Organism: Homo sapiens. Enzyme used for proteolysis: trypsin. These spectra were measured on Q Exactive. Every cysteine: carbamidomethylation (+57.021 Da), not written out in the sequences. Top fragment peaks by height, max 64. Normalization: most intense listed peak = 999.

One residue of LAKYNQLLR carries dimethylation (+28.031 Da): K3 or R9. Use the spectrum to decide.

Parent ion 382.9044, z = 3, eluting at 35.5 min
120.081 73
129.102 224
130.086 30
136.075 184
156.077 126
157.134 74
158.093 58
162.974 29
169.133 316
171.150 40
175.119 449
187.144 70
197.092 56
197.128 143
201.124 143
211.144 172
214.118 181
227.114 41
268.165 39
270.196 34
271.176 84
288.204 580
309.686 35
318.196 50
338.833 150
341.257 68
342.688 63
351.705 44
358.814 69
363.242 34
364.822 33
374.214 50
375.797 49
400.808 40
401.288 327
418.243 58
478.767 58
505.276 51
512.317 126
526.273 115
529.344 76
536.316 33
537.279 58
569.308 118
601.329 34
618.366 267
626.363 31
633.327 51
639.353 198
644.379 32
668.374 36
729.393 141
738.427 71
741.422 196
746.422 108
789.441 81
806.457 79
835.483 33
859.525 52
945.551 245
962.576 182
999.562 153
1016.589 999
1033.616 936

What is seen for y1 at 175.119, y2 at 288.204 and y3 at 401.288 fits K3 and does not fit R9. Result: site K3, LAK[Dimethyl]YNQLLR.

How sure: very likely, 90%
Marked peaks:
1016.589 y8-NH3
1033.616 y8
288.204 y2
175.119 y1
401.288 y3
618.366 b5
945.551 y7-NH3
136.075 immonium Y
962.576 y7
729.393 b6-NH3
512.317 y4-NH3
746.422 b6
271.176 y2-NH3
789.441 y6-NH3
806.457 y6
529.344 y4
157.134 a2
341.257 b3
158.093 y1-NH3
505.276 internal-AK[Dimethyl]YN
309.686 b5++
601.329 b5-NH3
626.363 y5-NH3